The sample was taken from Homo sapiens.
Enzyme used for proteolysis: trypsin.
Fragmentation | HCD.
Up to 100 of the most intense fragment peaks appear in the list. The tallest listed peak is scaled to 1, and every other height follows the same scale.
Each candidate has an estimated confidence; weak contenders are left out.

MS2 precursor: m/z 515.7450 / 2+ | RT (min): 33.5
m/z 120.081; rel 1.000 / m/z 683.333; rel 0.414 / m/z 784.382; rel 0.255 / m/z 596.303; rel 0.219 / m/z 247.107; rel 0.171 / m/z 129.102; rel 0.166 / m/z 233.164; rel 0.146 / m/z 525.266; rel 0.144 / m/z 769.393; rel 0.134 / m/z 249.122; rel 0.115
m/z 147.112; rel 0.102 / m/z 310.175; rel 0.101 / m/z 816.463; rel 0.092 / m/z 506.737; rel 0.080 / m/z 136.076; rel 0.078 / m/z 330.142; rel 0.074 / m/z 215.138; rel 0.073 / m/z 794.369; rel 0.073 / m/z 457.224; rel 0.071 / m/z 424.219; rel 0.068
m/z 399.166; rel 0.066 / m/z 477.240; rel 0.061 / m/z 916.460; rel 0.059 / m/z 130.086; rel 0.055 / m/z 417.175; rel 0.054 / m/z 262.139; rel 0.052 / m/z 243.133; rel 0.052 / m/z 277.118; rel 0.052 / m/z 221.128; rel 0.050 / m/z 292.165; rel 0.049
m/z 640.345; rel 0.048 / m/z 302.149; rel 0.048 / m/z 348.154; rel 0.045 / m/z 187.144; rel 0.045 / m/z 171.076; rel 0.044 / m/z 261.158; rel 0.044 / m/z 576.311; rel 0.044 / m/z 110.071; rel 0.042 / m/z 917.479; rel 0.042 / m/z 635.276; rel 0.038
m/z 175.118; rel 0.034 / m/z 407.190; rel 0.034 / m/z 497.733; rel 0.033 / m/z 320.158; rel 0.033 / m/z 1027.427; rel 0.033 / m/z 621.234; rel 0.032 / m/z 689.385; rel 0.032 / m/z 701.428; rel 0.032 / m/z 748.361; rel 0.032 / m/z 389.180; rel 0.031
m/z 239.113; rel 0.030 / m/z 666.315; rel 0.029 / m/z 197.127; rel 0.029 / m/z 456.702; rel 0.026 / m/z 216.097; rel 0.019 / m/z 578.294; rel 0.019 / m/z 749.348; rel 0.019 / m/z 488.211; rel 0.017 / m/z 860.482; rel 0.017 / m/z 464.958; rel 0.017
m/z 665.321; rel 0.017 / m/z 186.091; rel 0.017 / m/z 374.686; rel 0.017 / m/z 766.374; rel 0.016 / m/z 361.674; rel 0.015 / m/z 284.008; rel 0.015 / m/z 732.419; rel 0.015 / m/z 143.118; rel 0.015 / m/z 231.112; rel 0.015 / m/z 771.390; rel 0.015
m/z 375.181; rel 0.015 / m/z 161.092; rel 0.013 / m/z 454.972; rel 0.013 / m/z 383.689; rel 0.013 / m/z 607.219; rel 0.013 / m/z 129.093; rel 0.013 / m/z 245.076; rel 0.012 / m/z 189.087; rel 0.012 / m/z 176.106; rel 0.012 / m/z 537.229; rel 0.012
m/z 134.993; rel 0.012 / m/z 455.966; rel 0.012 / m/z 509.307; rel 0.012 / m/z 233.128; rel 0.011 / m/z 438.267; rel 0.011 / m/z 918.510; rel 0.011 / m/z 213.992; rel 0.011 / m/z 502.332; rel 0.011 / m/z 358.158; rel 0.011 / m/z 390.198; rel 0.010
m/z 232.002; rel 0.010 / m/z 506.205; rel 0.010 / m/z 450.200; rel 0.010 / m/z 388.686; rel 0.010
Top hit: [Acetyl]-GFTSATNYK
Confidence: 0.99
Competing matches: none in contention
Modified residues: acetylation on the N-terminus; Chemical formula: C46H67N11O16; Calculated monoisotopic mass: 1029.4767 Da; Intensity explained: 64%; Bonds covered: 7 of 8; Taxon: Homo sapiens; Stretches of unproven order: G1-F2
Fragment annotation: immonium F = 120.081 | y6 = 683.333 | y7 = 784.382 | y5 = 596.303 | b2 = 247.107 | y1-H2O = 129.102 | y4 = 525.266 | int FT = 249.122 | y1 = 147.112 | y2 = 310.175 | p-H2O++ = 506.737 | immonium Y = 136.076 | b3-H2O = 330.142 | y8-H2O++ = 457.224 | y3 = 424.219 | y1-NH3 = 130.086 | b4-H2O = 417.175 | int FT-CO = 221.128 | y2-H2O = 292.165 | b3 = 348.154 | int TS-H2O = 171.076 | y3-NH3 = 407.190 | a3 = 320.158 | int TN = 216.097 | y5-H2O = 578.294 | b5-H2O = 488.211 | y6-H2O = 665.321 | y7-H2O = 766.374 | int FT-H2O = 231.112 | int TS-CO = 161.092 | y7-H2O++ = 383.689 | int TS = 189.087 | int ATNY = 450.200